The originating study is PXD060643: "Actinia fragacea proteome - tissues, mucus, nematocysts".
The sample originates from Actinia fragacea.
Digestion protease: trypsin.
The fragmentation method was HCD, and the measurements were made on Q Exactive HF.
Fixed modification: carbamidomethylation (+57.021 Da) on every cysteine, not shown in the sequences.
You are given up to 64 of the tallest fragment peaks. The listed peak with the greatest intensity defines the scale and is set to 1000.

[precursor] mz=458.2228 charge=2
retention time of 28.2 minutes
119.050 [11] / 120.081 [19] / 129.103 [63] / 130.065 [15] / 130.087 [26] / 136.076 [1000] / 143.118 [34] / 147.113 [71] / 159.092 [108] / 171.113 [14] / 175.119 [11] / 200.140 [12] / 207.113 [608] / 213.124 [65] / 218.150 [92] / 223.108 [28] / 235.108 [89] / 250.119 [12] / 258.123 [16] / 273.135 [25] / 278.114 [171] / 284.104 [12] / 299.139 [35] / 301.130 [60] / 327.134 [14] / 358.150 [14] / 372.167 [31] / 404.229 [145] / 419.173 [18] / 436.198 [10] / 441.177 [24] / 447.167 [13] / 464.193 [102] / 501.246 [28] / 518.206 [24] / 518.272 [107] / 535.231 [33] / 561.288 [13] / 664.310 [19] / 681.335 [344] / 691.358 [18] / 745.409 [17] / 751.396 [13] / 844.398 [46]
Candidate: AYYNWAK
Reliability: almost certain
Not ruled out: none
PTMs: none
Elemental formula: C45H58N10O11
Calculated monoisotopic mass: 914.4287 Da
Observed mass: 914.431 Da
Order taken from the database: none
Fragment annotation: 129.103 is y1-H2O, 130.087 is y1-NH3, 136.076 is imm(Y), 147.113 is y1, 159.092 is imm(W), 200.140 is y2-H2O, 207.113 is a2, 218.150 is y2, 235.108 is b2, 250.119 is int YN-CO, 258.123 is int WA, 273.135 is int NW-CO, 278.114 is int YN, 299.139 is int YY-CO, 301.130 is int NW, 327.134 is int YY, 372.167 is int NWA, 404.229 is y3, 441.177 is int YYN, 464.193 is int YNW, 501.246 is y4-NH3, 518.272 is y4, 535.231 is int YNWA, 664.310 is y5-NH3, 681.335 is y5, 844.398 is y6